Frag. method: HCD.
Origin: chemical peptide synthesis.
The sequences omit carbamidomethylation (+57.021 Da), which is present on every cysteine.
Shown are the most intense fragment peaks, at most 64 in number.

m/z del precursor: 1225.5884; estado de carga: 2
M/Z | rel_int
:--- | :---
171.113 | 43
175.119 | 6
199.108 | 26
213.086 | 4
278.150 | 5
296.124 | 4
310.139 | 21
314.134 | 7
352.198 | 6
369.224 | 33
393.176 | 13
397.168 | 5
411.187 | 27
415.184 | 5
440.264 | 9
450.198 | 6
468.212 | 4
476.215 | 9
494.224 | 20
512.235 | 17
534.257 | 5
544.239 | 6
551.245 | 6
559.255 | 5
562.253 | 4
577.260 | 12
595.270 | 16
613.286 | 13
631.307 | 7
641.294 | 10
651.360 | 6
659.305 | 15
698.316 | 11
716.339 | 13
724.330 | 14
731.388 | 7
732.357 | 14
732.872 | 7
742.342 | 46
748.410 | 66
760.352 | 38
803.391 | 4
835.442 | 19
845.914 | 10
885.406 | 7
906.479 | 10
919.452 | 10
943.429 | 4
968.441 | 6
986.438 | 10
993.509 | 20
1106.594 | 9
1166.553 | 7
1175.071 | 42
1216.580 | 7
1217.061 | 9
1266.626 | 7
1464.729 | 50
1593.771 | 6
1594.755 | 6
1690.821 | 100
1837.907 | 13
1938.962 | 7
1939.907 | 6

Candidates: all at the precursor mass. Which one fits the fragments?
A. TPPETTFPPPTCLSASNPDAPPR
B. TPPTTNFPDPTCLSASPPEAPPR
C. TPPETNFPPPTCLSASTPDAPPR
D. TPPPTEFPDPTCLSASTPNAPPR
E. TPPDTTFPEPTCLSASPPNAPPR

Select E (TPPDTTFPEPTCLSASPPNAPPR). Matched b and y ion counts: 6 for A, 6 for B, 5 for C, 6 for D and 24 for E.

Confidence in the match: 0.99
Interpreted peaks:
175.119,y1
369.224,y3
440.264,y4
651.360,y6
748.410,y7
835.442,y8
906.479,y9
993.509,y10
1106.594,y11
1266.626,y12
1464.729,y14
732.872,y14^2
1593.771,y15
1690.821,y16
845.914,y16^2
1837.907,y17
919.452,y17^2
1175.071,y22^2
199.108,b2
411.187,b4
512.235,b5
613.286,b6
760.352,b7
986.438,b9
352.198,y3-NH3
731.388,y7-NH3
278.150,b3-H2O
393.176,b4-H2O
494.224,b5-H2O
595.270,b6-H2O
742.342,b7-H2O
968.441,b9-H2O
171.113,a2
732.357,a7
1216.580,parent-H2O^2
213.086,int(PD)
296.124,int(PDT-H2O)
310.139,int(PPD)
314.134,int(PDT)
415.184,int(PDTT)
559.255,int(PTCLS)
562.253,int(PDTTF)
659.305,int(PPDTTF)
698.316,int(PEPTCL)